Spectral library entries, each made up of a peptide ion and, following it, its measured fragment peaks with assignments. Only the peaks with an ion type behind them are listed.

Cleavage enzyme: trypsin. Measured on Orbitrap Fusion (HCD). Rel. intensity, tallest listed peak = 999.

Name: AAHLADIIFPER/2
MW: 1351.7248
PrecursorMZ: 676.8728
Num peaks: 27
102.055 117 imm. E
110.071 699 imm. H
115.087 55 a2
120.081 334 imm. F
175.119 319 y1
201.123 104 int(DI-CO)
223.155 152 int(HL-CO)
229.118 61 int(DI)
251.150 169 int(HL)
262.129 118 b3-H2O
280.140 840 b3
322.186 68 int(AHL)
365.229 70 a4
384.187 110 y3-NH3
393.225 192 b4
401.217 153 y3
464.261 92 b5
548.282 168 y4
579.288 153 b6
605.832 252 y10++
661.372 191 y5
692.367 81 b7
774.451 324 y6
805.459 73 b8
889.476 375 y7
960.512 999 y8
1073.596 594 y9
Estimated probability: 99%

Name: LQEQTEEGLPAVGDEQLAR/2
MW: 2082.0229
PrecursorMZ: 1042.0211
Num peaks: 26
175.119 144 y1
212.102 35 int(QT-H2O)
225.124 43 b2-NH3
230.114 43 int(QT)
240.098 44 int(QE-H2O)
242.150 126 b2
258.109 55 int(QE)
371.195 58 b3
616.343 96 y5
731.372 40 y6
788.387 172 y7
848.413 52 y16-NH3++
887.457 77 y8
897.389 38 b8-H2O
915.413 59 b8
1010.495 46 b9-H2O
1033.024 196 p-H2O++
1033.502 210 p-NH3++
1055.547 999 y10
1168.635 91 y11
1225.655 245 y12
1354.705 146 y13
1465.728 37 y14-H2O
1483.754 97 y14
1584.789 108 y15
1841.897 39 y17
Estimated probability: 99%